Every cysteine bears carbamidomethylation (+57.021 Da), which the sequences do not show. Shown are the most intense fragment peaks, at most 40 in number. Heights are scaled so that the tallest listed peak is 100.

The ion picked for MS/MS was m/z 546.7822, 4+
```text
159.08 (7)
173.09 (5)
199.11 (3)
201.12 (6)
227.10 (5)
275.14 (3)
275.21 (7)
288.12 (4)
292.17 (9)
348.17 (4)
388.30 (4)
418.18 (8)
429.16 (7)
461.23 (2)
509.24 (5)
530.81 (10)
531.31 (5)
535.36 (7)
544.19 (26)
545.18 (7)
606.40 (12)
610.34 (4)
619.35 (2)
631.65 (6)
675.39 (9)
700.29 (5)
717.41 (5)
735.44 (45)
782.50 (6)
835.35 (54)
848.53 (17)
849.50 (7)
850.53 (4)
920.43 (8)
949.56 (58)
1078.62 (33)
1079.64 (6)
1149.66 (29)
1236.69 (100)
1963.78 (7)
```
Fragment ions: y2 (275.21), y4 (535.36), y5 (606.40), y6 (735.44), y7 (848.53), y8 (949.56), y9 (1078.62), y10 (1149.66), y11 (1236.69), y12++ (675.39), y17+++ (631.65), b2 (292.17), b7 (835.35), b7++ (418.18), y9-H2O++ (530.81), y9-NH3++ (531.31), y11-NH3++ (610.34), b9-H2O++ (509.24), int(SA) (159.08), int(PE-CO) (199.11), int(PE) (227.10), int(PESD) (429.16), int(PESDD) (544.19)
Sequences that fit:
#1 YKPESDDLSAETIEAFLKK - 0.99
Modifications: none
Elemental formula: C98H154N22O34
Share of listed intensity explained: 85%
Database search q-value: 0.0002
Taxon: Drosophila melanogaster
Measured neutral mass: 2183.100 Da
Residues the ladder does not order: Y1-K2, P3-D7, F16-L17

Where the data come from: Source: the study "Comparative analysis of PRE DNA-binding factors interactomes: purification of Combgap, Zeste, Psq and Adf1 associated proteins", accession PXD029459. Source organism: Drosophila melanogaster. Sample details: strain: S2 cells; material: nuclear extract; extract: immunoprecipitation eluate. Digestion protease: trypsin. The instrument in this experiment was Orbitrap Fusion Lumos.